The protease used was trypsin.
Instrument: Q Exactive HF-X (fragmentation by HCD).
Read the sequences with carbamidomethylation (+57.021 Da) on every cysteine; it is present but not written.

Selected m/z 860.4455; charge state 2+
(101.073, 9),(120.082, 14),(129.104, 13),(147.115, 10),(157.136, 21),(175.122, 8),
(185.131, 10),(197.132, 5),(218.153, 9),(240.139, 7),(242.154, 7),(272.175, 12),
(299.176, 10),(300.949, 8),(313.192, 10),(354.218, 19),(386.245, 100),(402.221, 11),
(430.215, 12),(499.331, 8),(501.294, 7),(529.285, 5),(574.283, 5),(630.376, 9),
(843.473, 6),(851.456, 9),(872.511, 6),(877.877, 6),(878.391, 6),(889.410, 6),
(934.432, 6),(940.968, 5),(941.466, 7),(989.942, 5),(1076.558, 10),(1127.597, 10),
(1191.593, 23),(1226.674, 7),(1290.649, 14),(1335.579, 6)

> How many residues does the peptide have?
Residue count: 17.

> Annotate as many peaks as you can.
- y1+, 147.115
- y2+, 218.153
- y4+, 386.245
- y5+, 499.331
- y6+, 630.376
- y8+, 872.511
- y10+, 1076.558
- y11+, 1191.593
- y12+, 1290.649
- b3+, 242.154
- b4+, 299.176
- b5+, 430.215
- b6+, 529.285
- y1-H2O+, 129.104
- y11-CH4SO+, 1127.597
- a2+, 101.073
- a5+, 402.221
- a6+, 501.294
- internal-PAA, 240.139

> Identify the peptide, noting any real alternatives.
AGLGMVDGM[+15.9949]LEMIPAAK
Estimated confidence: 90%

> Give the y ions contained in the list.
y1, y2, y4, y5, y6, y8, y10, y11 and y12.